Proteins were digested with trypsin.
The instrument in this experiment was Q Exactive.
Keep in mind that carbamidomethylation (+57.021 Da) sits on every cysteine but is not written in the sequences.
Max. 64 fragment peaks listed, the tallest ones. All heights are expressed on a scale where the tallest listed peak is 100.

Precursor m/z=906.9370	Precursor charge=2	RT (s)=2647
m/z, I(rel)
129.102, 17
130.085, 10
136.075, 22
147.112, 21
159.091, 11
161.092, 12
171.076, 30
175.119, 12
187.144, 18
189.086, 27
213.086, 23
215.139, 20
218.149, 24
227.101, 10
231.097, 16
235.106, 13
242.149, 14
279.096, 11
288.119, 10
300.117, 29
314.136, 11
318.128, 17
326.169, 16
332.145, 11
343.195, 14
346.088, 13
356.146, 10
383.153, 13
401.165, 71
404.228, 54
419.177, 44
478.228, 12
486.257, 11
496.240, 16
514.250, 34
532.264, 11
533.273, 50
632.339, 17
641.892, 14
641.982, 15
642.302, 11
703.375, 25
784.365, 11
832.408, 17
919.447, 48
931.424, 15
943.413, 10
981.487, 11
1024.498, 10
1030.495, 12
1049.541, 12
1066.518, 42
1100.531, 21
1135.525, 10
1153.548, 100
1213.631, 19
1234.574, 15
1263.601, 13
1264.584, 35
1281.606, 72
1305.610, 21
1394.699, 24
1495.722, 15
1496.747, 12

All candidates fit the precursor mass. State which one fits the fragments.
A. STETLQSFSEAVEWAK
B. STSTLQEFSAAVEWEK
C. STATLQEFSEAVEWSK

It's A: STETLQSFSEAVEWAK.

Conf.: secure
Identified fragments:
mz,ion
129.102,y1-H2O
130.085,y1-NH3
147.112,y1
159.091,Imm-W
161.092,a2
171.076,b2-H2O
187.144,internal-TL-CO
189.086,b2
213.086,internal-TE-H2O
215.139,internal-TL
218.149,y2
231.097,internal-TE
235.106,internal-SF
242.149,internal-LQ
288.119,internal-SEA
300.117,b3-H2O
314.136,internal-TET-H2O
318.128,b3
332.145,internal-TET
343.195,internal-TLQ
401.165,b4-H2O
404.228,y3
419.177,b4
514.250,b5-H2O
532.264,b5
533.273,y4
632.339,y5
642.302,b6-H2O
703.375,y6
832.408,y7
919.447,y8
1066.518,y9
1135.525,y10-H2O
1153.548,y10
1263.601,y11-H2O
1264.584,y11-NH3
1281.606,y11
1394.699,y12
1495.722,y13